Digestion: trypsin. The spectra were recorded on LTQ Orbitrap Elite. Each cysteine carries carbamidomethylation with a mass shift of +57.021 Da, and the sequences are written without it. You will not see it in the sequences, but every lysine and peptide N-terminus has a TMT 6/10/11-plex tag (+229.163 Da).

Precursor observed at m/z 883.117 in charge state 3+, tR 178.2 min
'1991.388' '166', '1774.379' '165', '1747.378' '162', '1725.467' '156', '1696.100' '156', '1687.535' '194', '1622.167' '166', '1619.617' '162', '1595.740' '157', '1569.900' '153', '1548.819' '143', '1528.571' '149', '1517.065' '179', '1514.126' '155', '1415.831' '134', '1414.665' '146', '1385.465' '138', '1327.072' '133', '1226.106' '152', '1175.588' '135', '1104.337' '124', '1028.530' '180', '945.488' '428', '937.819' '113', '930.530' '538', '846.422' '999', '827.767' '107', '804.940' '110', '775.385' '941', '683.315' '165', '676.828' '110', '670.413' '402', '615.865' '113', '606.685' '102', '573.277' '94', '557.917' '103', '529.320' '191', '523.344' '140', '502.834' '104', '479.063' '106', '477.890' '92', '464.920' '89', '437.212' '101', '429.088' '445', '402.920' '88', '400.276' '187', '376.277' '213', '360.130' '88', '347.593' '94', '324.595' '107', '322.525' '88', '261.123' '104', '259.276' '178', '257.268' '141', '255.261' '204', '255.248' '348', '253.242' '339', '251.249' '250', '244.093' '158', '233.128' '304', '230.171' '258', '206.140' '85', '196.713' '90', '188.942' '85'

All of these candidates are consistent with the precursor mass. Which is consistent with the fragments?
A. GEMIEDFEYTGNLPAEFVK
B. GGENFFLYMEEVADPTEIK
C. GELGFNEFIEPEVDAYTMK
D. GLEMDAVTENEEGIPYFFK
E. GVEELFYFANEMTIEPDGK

D, that is, GLEMDAVTENEEGIPYFFK.

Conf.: 99%
Labelled peaks: 376.277 -> y1 +K, 523.344 -> y2 +F, 670.413 -> y3 +F, 930.530 -> y5 +PY, 400.276 -> b2 +GL, 529.320 -> b3 +E, 775.385 -> b5 +MD, 846.422 -> b6 +A, 945.488 -> b7 +V, 1175.588 -> b9 +TE, 1028.530 -> b8-H2O, 230.171 -> cleaved tag